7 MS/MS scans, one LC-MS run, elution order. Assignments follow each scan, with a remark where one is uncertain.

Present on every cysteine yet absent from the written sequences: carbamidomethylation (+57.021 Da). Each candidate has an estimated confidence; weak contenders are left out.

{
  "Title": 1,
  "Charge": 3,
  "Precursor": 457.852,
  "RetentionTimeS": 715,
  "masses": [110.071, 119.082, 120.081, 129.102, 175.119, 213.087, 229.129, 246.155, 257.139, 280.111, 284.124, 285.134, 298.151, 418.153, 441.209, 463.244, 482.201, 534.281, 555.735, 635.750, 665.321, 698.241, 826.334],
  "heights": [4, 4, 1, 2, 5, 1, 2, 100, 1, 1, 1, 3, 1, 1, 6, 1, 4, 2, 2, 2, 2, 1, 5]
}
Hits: unassigned
Neutral mass: 1370.534 Da

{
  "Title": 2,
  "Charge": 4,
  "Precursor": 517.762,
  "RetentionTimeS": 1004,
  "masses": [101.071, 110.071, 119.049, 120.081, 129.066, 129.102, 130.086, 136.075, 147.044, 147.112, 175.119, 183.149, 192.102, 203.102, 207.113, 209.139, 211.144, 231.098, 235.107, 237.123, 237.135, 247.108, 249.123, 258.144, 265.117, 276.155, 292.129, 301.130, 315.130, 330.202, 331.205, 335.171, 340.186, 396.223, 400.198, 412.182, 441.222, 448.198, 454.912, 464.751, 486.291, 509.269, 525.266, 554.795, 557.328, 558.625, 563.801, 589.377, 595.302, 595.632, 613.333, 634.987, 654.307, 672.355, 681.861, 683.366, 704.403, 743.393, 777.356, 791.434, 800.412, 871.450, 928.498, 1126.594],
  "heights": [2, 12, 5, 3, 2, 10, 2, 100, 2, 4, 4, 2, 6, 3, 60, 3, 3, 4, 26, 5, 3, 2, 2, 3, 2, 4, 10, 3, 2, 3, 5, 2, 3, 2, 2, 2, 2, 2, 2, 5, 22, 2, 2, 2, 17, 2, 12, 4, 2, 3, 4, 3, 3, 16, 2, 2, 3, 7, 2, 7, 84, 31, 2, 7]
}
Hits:
1) YTEFYHVPTHSDASKKR picked at isotope +2 [0.98]
PTMs: none
Neutral mass: 2067.019 Da (M+2 peak)
Ions assigned:
m/z 110.071: H immonium
m/z 120.081: F immonium
m/z 136.075: Y immonium
m/z 175.119: y1
m/z 237.123: a2
m/z 247.108: b2-H2O
m/z 265.117: b2
m/z 396.223: y7²⁺
m/z 400.198: internal YHV
m/z 448.198: internal FYH
m/z 454.912: y12³⁺
m/z 464.751: y8²⁺
m/z 509.269: y13³⁺
m/z 554.795: y10-H2O²⁺
m/z 563.801: y10²⁺
m/z 589.377: y5
m/z 613.333: y11²⁺
m/z 634.987: y16³⁺
m/z 681.861: y12²⁺
m/z 704.403: y6
m/z 791.434: y7
m/z 928.498: y8
m/z 1126.594: y10

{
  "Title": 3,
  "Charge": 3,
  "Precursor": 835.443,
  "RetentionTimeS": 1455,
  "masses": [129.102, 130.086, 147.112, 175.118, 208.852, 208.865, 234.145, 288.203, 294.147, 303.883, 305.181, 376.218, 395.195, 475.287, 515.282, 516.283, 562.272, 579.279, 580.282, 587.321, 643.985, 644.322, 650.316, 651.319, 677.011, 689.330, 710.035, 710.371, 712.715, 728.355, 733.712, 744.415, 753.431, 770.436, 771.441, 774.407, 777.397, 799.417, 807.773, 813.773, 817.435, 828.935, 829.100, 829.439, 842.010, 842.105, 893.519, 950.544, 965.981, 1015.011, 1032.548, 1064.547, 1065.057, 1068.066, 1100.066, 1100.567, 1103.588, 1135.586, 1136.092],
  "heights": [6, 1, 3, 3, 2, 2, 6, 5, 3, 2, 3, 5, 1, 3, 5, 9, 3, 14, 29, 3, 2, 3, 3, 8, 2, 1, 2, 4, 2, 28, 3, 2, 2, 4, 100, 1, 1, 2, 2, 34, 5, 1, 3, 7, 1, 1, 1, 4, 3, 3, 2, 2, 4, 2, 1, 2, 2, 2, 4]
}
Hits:
1) VGERQPLLGPPESM(+15.99)REHVVAASK picked at isotope +1 [0.80]
Neutral mass: 2503.307 Da (M+1 peak)
Ions assigned:
m/z 129.102: a2
m/z 130.086: y1-NH3
m/z 147.112: y1
m/z 234.145: y2
m/z 305.181: y3
m/z 376.218: y4
m/z 475.287: y5
m/z 777.397: y14²⁺
m/z 813.773: precursor-CH4SO³⁺
m/z 829.100: precursor-H2O³⁺
m/z 829.439: precursor-NH3³⁺
m/z 893.519: b8
m/z 950.544: b9
m/z 1015.011: b18²⁺
m/z 1064.547: b19²⁺
m/z 1065.057: b19²⁺+i
m/z 1100.066: b20²⁺
m/z 1100.567: b20²⁺+i
m/z 1135.586: b21²⁺
m/z 1136.092: b21²⁺+i

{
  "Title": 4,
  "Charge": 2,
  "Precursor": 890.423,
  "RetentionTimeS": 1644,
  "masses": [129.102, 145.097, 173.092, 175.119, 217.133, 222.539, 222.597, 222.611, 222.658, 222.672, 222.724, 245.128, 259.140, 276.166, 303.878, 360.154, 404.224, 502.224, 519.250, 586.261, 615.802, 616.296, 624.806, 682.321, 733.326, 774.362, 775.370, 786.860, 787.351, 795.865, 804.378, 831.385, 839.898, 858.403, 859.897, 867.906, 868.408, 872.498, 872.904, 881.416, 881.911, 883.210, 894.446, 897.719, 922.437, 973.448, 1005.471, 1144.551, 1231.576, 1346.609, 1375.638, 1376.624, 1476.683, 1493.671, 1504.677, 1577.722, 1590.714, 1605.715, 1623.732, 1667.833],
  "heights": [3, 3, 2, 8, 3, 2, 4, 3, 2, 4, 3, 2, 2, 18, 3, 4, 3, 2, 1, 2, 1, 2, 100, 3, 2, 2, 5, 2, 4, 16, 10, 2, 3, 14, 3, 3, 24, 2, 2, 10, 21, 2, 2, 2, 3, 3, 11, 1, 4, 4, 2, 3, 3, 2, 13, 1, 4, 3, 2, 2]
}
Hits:
1) TAPFDSRFPNQN(+0.98)QTR [0.65]
2) TAPFDSRFPNQNQ(+0.98)TR [0.35]
Neutral mass: 1778.831 Da
Ions assigned (best match):
m/z 145.097: a2
m/z 173.092: b2
m/z 175.119: y1
m/z 217.133: internal PF-CO
m/z 245.128: internal PF
m/z 259.140: y2-NH3
m/z 276.166: y2
m/z 360.154: internal PFD
m/z 404.224: y3
m/z 502.224: y4-NH3
m/z 519.250: y4
m/z 615.802: y10-H2O²⁺
m/z 616.296: y10-NH3²⁺
m/z 624.806: y10²⁺
m/z 682.321: y11²⁺
m/z 775.370: b7
m/z 795.865: y13-NH3²⁺
m/z 804.378: y13²⁺
m/z 831.385: y14-NH3²⁺
m/z 839.898: y14²⁺
m/z 858.403: y7
m/z 881.416: precursor-H2O²⁺
m/z 881.911: precursor-NH3²⁺
m/z 894.446: a8
m/z 922.437: b8
m/z 1005.471: y8
m/z 1144.551: y9-NH3
m/z 1231.576: y10-NH3
m/z 1346.609: y11-NH3
m/z 1376.624: b12
m/z 1476.683: a13
m/z 1493.671: y12-NH3
m/z 1504.677: b13
m/z 1577.722: a14
m/z 1590.714: y13-NH3
m/z 1605.715: b14

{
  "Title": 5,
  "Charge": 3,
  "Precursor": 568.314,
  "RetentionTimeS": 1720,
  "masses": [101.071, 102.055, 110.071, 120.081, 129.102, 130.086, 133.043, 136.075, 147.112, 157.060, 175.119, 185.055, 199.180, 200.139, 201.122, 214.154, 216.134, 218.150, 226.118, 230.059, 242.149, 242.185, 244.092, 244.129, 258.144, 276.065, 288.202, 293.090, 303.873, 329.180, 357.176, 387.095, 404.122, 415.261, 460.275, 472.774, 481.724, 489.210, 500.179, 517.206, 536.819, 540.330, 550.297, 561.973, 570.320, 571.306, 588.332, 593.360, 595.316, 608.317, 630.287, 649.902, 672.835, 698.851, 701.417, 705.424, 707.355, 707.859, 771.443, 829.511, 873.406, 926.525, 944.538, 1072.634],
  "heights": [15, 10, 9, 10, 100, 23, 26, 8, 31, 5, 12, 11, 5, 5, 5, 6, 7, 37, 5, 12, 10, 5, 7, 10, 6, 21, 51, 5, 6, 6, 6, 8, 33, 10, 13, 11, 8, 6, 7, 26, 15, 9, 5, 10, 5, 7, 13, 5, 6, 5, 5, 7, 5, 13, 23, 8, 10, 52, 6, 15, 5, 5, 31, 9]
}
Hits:
1) CDQLIKN(+0.98)KIQLEAK picked at isotope +1 [0.90]
PTMs: deamidation on N7
Neutral mass: 1701.920 Da (M+1 peak)
Ions assigned:
m/z 101.071: Q immonium
m/z 102.055: E immonium
m/z 129.102: y1-H2O
m/z 130.086: y1-NH3
m/z 133.043: a1
m/z 147.112: y1
m/z 200.139: y2-H2O
m/z 201.122: y2-NH3
m/z 214.154: internal QL-CO
m/z 216.134: internal KN(+0.98)-CO
m/z 218.150: y2
m/z 242.149: internal QL
m/z 242.185: internal IK
m/z 244.092: internal DQ
m/z 244.129: internal KN(+0.98)
m/z 276.065: b2
m/z 329.180: y3-H2O
m/z 357.176: internal DQL
m/z 387.095: b3-NH3
m/z 404.122: b3
m/z 415.261: y7²⁺
m/z 460.275: y4
m/z 472.774: y8²⁺
m/z 489.210: a4
m/z 500.179: b4-NH3
m/z 517.206: b4
m/z 536.819: y9²⁺
m/z 561.973: precursor-H2O³⁺
m/z 570.320: y5-H2O
m/z 571.306: y5-NH3
m/z 588.332: y5
m/z 593.360: y10²⁺
m/z 630.287: b5
m/z 649.902: y11²⁺
m/z 701.417: y6
m/z 705.424: y12-NH3²⁺
m/z 771.443: y13²⁺
m/z 829.511: y7
m/z 873.406: b7
m/z 926.525: y8-H2O
m/z 944.538: y8
m/z 1072.634: y9

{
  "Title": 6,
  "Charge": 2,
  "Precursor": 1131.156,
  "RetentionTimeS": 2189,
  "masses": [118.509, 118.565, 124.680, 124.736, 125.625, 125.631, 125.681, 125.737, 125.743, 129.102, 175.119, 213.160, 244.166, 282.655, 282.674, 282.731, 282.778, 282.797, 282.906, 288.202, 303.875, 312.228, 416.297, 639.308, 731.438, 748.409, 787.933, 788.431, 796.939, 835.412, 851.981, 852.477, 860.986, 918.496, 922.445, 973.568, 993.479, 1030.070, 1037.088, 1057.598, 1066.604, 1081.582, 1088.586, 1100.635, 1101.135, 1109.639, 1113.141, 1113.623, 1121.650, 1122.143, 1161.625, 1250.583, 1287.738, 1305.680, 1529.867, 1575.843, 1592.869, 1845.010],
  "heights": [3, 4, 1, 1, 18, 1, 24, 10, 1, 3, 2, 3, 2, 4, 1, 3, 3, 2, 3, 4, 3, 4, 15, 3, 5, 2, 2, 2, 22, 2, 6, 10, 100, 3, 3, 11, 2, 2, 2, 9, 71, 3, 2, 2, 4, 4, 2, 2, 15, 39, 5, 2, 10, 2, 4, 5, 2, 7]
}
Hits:
1) VLVLDKPGPPRDLEVSEIRK picked at isotope +1 [0.99]
PTMs: none
Neutral mass: 2260.297 Da (M+1 peak)
Ions assigned:
m/z 129.102: y1-H2O
m/z 213.160: b2
m/z 312.228: b3
m/z 416.297: y3
m/z 731.438: y6
m/z 748.409: y13²⁺
m/z 787.933: y14-H2O²⁺
m/z 788.431: y14-NH3²⁺
m/z 796.939: y14²⁺
m/z 851.981: y15-H2O²⁺
m/z 852.477: y15-NH3²⁺
m/z 860.986: y15²⁺
m/z 918.496: y16²⁺
m/z 973.568: y8
m/z 1057.598: b19²⁺
m/z 1088.586: y9
m/z 1121.650: precursor-H2O²⁺
m/z 1122.143: precursor-NH3²⁺
m/z 1287.738: b12
m/z 1529.867: b14
m/z 1575.843: y14-NH3
m/z 1592.869: y14
m/z 1845.010: b17

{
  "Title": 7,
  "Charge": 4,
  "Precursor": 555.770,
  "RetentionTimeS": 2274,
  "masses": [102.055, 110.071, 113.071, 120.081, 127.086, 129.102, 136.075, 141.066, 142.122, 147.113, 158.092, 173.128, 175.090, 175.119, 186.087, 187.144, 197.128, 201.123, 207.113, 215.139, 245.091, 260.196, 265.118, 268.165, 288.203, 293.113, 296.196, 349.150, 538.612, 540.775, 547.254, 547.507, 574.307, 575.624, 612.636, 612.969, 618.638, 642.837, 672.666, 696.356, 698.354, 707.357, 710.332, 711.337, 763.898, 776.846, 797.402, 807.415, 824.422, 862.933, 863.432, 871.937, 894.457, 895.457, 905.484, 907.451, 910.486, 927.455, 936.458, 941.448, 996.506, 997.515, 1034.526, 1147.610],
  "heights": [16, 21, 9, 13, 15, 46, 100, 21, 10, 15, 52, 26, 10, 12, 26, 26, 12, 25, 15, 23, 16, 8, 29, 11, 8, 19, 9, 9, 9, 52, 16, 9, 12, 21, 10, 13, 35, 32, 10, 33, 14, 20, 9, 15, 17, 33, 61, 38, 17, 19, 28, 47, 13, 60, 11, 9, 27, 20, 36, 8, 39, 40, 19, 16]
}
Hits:
1) NAYEESLEHLETFKREN(-17.03)K [0.70]
Neutral mass: 2219.051 Da
Ions assigned:
m/z 102.055: E immonium
m/z 110.071: H immonium
m/z 120.081: F immonium
m/z 129.102: y1-H2O
m/z 136.075: Y immonium
m/z 147.113: y1
m/z 158.092: a2
m/z 186.087: b2
m/z 349.150: b3
m/z 538.612: y13³⁺
m/z 574.307: y9²⁺
m/z 642.837: y10²⁺
m/z 698.354: y11-H2O²⁺
m/z 707.357: y11²⁺
m/z 763.898: y12²⁺
m/z 807.415: y13²⁺
m/z 862.933: y14-H2O²⁺
m/z 863.432: y14-H2O²⁺+i
m/z 871.937: y14²⁺
m/z 905.484: y7
m/z 927.455: y15-H2O²⁺
m/z 936.458: y15²⁺
m/z 1034.526: y8
m/z 1147.610: y9

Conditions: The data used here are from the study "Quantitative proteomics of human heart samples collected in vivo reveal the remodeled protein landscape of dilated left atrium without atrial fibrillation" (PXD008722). This sample is of Homo sapiens origin. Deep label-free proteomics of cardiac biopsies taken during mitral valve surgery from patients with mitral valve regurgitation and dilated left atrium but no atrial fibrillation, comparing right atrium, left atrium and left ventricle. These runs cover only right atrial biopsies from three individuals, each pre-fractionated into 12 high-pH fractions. Recorded for this sample: material: right atrium biopsy; clinical group: mitral valve regurgitation; fraction: 9. The digesting enzyme was trypsin. The instrument was Q Exactive, and the fragmentation method was HCD.